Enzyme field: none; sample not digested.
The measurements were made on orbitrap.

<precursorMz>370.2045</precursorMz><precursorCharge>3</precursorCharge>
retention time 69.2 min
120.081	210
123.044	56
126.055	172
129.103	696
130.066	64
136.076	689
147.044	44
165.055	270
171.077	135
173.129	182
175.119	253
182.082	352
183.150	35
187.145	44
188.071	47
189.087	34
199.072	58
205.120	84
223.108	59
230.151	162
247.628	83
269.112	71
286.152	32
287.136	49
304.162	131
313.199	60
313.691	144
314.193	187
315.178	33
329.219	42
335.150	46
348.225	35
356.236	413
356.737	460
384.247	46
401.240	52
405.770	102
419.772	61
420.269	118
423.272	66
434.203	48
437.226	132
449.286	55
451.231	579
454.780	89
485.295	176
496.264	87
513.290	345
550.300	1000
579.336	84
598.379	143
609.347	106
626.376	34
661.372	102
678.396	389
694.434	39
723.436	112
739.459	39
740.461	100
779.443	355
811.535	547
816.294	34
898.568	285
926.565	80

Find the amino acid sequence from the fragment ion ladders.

Charge 3+ and m/z 370.2045 put the neutral mass of the precursor at 1107.592 Da.

y ladder as read from the C-terminus, with water plus a proton (19.018) as the base:
y1 175.119: +156.101 = R
y2 304.162: +129.043 = E
y3 451.231: +147.069 = F
y4 550.300: +99.069 = V
y5 678.396: +128.096 = K
y6 779.443: +101.047 = T
Whole peptide (MH+) minus the last y ion: 329.16 = a gap of unknown composition

Partial sequence: <gap 329.16>TKVFER.

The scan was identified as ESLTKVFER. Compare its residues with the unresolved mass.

ESL weighs 329.159, for the gap of 329.16.
Total: 1107.592 Da calculated, 1107.592 Da from the precursor.

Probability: 0.99
Ion assignments:
y1+ 175.12
y2+ 304.16
y3+ 451.23
y4+ 550.30
y5+ 678.40
y6+ 779.44
y2-H2O+ 286.15
y2-NH3+ 287.14
y3-NH3+ 434.20
y5-NH3+ 661.37
b2-H2O+ 199.07
a2+ 189.09
TKV internal 329.22
imm F 120.08